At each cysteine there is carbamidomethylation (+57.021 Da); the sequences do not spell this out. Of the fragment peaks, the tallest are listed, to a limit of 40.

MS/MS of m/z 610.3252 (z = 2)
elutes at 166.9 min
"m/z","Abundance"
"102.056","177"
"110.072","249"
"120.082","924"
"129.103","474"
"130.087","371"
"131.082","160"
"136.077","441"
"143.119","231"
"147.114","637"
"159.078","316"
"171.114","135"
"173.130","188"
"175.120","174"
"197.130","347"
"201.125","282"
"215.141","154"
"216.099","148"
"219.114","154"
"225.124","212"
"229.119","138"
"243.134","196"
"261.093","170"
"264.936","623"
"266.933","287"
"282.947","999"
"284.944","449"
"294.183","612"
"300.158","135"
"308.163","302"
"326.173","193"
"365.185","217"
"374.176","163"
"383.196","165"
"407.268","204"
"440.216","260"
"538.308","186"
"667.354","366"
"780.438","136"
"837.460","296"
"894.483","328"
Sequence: (-17.03)-QLTGGIEMLFK (prob. 0.99)
Molecular formula: C56H90N12O16S
Precursor mass error: +3.3 ppm
Share of listed intensity explained: 67%
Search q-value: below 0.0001
From protein: Dihydrolipoyl dehydrogenase (LPD1, Q59RQ6)
Species: Candida albicans
Measured neutral mass: 1218.636 Da
Ion assignments: y1 = 147.114 | y2 = 294.183 | y3 = 407.268 | y4 = 538.308 | y5 = 667.354 | y6 = 780.438 | y7 = 837.460 | y8 = 894.483 | b2 = 225.124 | b3 = 326.173 | b4 = 383.196 | b5 = 440.216 | y1-H2O = 129.103 | y1-NH3 = 130.087 | b3-H2O = 308.163 | b4-H2O = 365.185 | a2 = 197.130 | TG-CO internal = 131.082 | GI-CO internal = 143.119 | TG internal = 159.078 | GI internal = 171.114 | LT internal = 215.141 | TGG internal = 216.099 | IE internal = 243.134 | EM internal = 261.093 | GIE internal = 300.158 | IEM internal = 374.176 | immonium E = 102.056 | immonium F = 120.082

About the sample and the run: The biological material was derived from Candida albicans. Experimental condition: material: isolated mitochondria; extract: FASP trypsin digest. Digestion: trypsin. Measured on LTQ Orbitrap Elite (HCD).